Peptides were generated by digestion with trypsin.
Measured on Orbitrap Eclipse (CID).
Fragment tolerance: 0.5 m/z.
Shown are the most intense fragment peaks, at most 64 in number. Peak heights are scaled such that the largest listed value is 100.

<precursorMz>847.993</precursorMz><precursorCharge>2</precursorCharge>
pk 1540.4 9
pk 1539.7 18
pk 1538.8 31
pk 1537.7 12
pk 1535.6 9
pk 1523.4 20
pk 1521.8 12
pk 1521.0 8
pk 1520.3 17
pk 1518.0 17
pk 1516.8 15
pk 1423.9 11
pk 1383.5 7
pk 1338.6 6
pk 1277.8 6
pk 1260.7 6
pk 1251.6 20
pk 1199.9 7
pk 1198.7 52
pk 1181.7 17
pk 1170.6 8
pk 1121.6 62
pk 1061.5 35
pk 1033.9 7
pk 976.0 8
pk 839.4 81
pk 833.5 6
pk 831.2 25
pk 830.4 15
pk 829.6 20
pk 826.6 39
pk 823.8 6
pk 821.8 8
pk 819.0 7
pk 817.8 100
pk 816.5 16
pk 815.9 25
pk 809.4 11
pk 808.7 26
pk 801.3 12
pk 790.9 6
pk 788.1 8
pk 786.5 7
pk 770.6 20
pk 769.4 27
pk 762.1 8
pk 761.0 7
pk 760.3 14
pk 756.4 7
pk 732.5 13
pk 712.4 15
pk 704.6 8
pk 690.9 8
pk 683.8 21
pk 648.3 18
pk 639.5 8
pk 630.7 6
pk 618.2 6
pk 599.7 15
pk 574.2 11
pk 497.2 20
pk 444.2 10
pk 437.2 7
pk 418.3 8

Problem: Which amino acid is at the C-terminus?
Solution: Arginine [R].

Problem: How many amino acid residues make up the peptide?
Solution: Number of residues: 12.

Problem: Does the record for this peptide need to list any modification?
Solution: Modified: yes (a TMTpro tag on the N-terminus).

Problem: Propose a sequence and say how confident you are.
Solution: [TMTpro]-LRPLYNHPAGPR [0.99]

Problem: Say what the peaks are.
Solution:
| m/z | ion |
|---|---|
| 497.2 | y5 |
| 1121.6 | y10 |
| 418.3 | b1 |
| 574.2 | b2 |
| 1061.5 | b6 |
| 1198.7 | b7 |
| 1423.9 | b10 |
| 712.4 | b10(2+) |
| 1521.0 | b11 |
| 1260.7 | y11-NH3 |
| 1181.7 | b7-NH3 |
| 756.4 | a4 |
| 639.5 | y11(2+) or b8-H2O(2+) |
| 1199.9 | b7 13C |

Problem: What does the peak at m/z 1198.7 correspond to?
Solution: The peak at m/z 1198.7 is assigned to b7, which represents the first 7 residues (LRPLYNH), charge 1+.

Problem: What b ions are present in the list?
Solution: b1, b2, b6, b7, b10 and b11.

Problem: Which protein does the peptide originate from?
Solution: Mitochondrial pyruvate carrier 2 (Mpc2, Q9D023), residues 28 to 39.